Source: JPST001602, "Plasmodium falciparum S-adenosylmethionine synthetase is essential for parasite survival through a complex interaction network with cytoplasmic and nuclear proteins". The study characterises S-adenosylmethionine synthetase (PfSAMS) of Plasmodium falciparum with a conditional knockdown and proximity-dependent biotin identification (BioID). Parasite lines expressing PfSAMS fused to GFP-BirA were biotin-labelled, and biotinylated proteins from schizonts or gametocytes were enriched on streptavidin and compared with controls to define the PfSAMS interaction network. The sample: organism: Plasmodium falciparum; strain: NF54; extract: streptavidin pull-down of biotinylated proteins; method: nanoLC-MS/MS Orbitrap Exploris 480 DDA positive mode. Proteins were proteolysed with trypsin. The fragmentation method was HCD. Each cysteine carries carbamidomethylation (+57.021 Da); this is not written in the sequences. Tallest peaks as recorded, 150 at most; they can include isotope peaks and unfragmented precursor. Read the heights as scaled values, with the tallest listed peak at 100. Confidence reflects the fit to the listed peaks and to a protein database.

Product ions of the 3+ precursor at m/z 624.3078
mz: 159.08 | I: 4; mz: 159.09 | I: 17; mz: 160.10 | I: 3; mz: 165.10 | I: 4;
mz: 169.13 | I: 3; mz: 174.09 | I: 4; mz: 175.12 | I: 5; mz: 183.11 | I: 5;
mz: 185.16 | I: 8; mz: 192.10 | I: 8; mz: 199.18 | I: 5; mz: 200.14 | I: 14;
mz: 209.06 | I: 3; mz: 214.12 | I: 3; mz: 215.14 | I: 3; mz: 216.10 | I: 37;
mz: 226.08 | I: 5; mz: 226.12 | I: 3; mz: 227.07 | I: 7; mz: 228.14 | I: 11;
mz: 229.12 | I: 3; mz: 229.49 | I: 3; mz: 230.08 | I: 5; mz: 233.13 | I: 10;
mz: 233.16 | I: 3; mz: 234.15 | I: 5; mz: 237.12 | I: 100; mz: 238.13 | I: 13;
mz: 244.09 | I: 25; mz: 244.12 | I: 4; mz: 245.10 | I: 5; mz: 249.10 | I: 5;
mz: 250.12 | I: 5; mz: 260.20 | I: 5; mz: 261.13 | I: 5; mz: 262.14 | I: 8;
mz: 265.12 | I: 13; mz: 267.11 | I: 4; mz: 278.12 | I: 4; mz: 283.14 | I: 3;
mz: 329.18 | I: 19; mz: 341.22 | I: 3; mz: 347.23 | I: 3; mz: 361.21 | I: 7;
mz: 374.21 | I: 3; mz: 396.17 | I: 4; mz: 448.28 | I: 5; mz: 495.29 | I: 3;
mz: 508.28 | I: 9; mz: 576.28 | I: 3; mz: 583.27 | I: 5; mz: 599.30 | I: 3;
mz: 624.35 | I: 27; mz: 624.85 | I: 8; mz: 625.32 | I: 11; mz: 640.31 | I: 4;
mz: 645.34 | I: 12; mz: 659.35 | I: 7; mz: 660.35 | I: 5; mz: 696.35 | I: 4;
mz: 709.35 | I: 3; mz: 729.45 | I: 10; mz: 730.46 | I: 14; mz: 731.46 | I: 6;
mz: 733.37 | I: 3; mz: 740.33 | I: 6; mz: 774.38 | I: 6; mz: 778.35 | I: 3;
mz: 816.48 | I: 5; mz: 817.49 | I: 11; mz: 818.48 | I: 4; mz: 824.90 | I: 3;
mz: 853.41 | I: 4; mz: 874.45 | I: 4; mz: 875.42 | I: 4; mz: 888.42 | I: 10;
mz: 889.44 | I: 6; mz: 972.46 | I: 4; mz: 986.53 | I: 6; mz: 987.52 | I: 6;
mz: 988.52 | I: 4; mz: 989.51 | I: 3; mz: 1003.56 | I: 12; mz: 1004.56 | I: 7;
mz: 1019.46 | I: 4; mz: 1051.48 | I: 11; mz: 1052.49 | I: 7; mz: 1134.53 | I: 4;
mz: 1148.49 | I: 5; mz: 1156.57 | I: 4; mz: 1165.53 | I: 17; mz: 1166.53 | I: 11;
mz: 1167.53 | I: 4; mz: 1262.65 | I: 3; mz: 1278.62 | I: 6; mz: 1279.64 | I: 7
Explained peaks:
mz,ion
262.14,y2
361.21,y3
508.28,y4
645.34,y5
774.38,y6
888.42,y7
1051.48,y8
1165.53,y9
583.27,y9²⁺
1278.62,y10
696.35,y11²⁺
265.12,b2
1148.49,y9-NH3
237.12,a2
329.18,internal TNL
341.22,internal NLL
238.13,a2 13C
1052.49,y8 13C
1166.53,y9 13C
1167.53,y9 13C2
Suggested sequence: TYTNLLNYNEHFVDK [0.99]
Modifications: none
Molecular formula: C85H123N21O27
Theoretical neutral mass: 1869.8897 Da
Bond coverage: 11 of 14
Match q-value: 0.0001